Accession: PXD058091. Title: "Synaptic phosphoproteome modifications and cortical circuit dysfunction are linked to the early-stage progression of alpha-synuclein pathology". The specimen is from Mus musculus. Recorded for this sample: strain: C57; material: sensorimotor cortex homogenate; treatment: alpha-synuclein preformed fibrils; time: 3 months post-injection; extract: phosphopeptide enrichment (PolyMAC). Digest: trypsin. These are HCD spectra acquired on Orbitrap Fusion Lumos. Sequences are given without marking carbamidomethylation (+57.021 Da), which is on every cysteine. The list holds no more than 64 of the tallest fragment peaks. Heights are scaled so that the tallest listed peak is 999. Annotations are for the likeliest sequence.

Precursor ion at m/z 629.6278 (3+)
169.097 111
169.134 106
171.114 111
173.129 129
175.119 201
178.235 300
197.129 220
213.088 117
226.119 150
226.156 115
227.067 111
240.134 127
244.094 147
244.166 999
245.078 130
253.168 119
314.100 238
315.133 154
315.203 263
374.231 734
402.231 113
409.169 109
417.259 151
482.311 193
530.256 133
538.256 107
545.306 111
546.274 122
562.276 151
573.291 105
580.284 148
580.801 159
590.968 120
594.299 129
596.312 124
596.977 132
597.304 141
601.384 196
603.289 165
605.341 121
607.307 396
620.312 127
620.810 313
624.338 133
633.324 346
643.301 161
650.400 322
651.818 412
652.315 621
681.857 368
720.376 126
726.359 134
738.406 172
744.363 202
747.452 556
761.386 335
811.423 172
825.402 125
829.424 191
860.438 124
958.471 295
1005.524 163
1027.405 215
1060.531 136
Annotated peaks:
374.231  y7^2+
747.452  y7
681.857  y12^2+
650.400  y6
314.100  b3-98
175.119  y1
482.311  y4
738.406  y13^2+
624.338  y11^2+
245.078  b2
227.067  b2-18
Assignment: [Acetyl]-SDS[Phospho]LDNEEKPPAPPLR [likely, 75%]; or [Acetyl]-S[Phospho]DSLDNEEKPPAPPLR [long shot, 20%]
Localization is not certain.
Source protein: Serine/threonine-protein kinase PAK 3 (Pak3, Q61036)
Location: 2-17
Observed mass: 1885.862 Da